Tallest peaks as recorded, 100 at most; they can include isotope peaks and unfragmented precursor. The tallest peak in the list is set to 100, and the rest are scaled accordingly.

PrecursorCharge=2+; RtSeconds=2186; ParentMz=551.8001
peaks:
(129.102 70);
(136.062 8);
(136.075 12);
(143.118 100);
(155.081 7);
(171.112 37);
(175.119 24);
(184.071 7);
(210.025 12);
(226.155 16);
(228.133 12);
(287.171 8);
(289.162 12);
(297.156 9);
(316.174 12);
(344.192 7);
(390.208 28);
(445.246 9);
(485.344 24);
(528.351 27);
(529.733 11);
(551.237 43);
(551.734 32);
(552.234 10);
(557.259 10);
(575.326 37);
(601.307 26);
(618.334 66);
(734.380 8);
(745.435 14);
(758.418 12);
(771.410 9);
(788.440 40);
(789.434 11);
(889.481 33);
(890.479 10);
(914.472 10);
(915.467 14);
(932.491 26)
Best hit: GIGSGLGK[Carbamyl]TGGR [90%]
PTMs: carbamylation on K8 | Elemental formula: C44H79N17O16 | Theoretical neutral mass: 1101.5891 Da | Matched intensity: 48% | Measured neutral mass: 1101.586 Da | Residues the ladder does not order: G1-I2, G5-L6, G7-K8
Identified fragments: 143.118: a_2, 171.112: b_2, 175.119: y_1, 228.133: b_3, 289.162: y_3, 297.156: b_4-18, 390.208: y_4, 601.307: y_6-17, 618.334: y_6, 771.410: y_8-17, 788.440: y_8, 914.472: y_10-18, 915.467: y_10-17, 932.491: y_10

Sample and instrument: Protein digestion was performed with trypsin. MS/MS acquired on Q Exactive Plus.